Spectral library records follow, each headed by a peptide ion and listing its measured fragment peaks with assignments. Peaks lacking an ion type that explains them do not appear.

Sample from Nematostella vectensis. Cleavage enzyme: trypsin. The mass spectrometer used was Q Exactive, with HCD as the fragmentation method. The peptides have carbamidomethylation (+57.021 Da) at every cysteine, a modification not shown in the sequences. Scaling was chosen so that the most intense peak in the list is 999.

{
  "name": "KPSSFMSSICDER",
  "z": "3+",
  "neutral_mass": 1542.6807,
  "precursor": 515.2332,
  "mz_array": [120.08, 175.12, 226.15, 304.16, 401.18, 419.19, 547.29, 562.19, 579.22, 616.26, 678.33, 692.30, 779.34, 834.38, 852.39, 866.36],
  "intensity_array": [999, 727, 100, 757, 122, 214, 422, 101, 880, 112, 186, 156, 131, 171, 197, 189],
  "label": ["imm F", "y1", "b2", "y2", "y3-H2O", "y3", "b5", "y4-NH3", "y4", "y10++", "b6", "y5", "y6", "b8-H2O", "b8", "y7"]
}
Chance of being right: 99%

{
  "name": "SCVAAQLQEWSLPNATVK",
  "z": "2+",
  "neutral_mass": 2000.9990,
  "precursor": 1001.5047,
  "mz_array": [147.11, 201.12, 248.07, 271.14, 283.14, 347.14, 347.23, 370.21, 384.19, 400.16, 418.17, 418.27, 444.19, 483.26, 489.21, 611.35, 617.27, 629.36, 730.35, 742.45, 829.48, 1015.56, 1144.60, 1255.63, 1256.62, 1272.65, 1385.74, 1496.79, 1513.80, 1584.83, 1756.85],
  "intensity_array": [106, 57, 326, 63, 33, 304, 96, 64, 78, 38, 153, 67, 34, 33, 158, 32, 88, 999, 134, 151, 250, 261, 191, 77, 78, 244, 177, 91, 77, 98, 73],
  "label": ["y1", "SL internal", "b2", "AAQ internal", "PNA internal", "b3", "y3", "QLQ internal", "PNAT internal", "b4-H2O", "b4", "y4", "QEW internal", "PNATV internal", "b5", "y6-H2O", "b6", "y6", "b7", "y7", "y8", "y9", "y10", "y11-NH3", "y11-NH3 M+1", "y11", "y12", "y13-NH3", "y13", "y14", "b16"]
}
Chance of being right: 99%

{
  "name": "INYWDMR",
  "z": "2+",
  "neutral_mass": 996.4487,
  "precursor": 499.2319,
  "mz_array": [86.10, 87.06, 104.05, 136.08, 158.09, 159.09, 175.12, 200.14, 211.11, 228.13, 289.13, 306.16, 421.19, 607.27, 770.33, 867.34, 884.37],
  "intensity_array": [999, 17, 14, 86, 16, 31, 68, 28, 53, 144, 10, 256, 60, 48, 84, 24, 49],
  "label": ["imm L/I", "imm N", "imm M", "imm Y", "y1-NH3", "imm W", "y1", "a2", "b2-NH3", "b2", "y2-NH3", "y2", "y3", "y4", "y5", "y6-NH3", "y6"]
}
Chance of being right: 99%

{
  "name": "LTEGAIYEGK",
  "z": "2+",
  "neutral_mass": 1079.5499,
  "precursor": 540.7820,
  "mz_array": [84.04, 84.08, 86.10, 102.06, 129.10, 130.09, 136.08, 147.11, 186.12, 187.14, 197.13, 203.10, 204.13, 213.09, 215.14, 231.10, 242.15, 315.16, 326.17, 333.18, 496.24, 609.32, 737.38, 848.41, 866.42, 967.48],
  "intensity_array": [87, 129, 999, 81, 199, 43, 331, 87, 32, 304, 147, 65, 130, 37, 186, 52, 37, 46, 41, 58, 139, 50, 172, 30, 164, 68],
  "label": ["imm E-H2O", "imm K-NH3", "imm L/I", "imm E", "y1-H2O", "y1-NH3", "imm Y", "y1", "y2-H2O", "a2", "b2-H2O", "TE-CO internal", "y2", "TE-H2O internal", "b2", "TE internal", "GAI internal", "y3-H2O", "b3-H2O", "y3", "y4", "y5", "y7", "y8-H2O", "y8", "y9"]
}
Chance of being right: 99%